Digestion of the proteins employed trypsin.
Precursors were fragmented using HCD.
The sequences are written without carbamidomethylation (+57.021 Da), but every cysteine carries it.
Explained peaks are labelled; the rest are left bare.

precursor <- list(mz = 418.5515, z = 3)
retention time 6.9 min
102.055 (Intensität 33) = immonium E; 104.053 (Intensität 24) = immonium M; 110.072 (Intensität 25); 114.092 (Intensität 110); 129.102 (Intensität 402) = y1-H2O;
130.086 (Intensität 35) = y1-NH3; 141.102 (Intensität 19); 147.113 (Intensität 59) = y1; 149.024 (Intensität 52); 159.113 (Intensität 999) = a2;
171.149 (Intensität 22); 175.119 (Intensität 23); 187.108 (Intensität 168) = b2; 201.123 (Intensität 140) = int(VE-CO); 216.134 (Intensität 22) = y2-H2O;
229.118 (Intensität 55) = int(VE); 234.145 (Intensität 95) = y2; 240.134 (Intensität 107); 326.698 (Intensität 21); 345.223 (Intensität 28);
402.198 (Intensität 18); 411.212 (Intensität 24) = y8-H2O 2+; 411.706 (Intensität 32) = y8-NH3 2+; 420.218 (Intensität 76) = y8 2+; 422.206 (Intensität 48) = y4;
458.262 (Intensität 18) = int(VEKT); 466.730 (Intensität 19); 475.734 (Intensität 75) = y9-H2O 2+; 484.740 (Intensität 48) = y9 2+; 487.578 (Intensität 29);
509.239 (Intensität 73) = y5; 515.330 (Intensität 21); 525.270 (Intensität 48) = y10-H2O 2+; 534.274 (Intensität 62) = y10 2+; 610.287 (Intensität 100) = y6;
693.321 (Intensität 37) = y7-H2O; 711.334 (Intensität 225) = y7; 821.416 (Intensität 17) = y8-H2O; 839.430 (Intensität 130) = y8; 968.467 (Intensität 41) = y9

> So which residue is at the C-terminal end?
K (lysine).

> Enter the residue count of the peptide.
12 amino acid residues.

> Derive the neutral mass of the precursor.
The m/z less the proton mass (1.00728), all multiplied by 3, is 1252.633 Da.

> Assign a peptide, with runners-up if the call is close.
SVVEKTTSGMSK
Probability correct: 0.99

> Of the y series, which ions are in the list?
y1, y2, y4, y5, y6, y7, y8, y9 and y10.

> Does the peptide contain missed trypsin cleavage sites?
1 in total, after K5.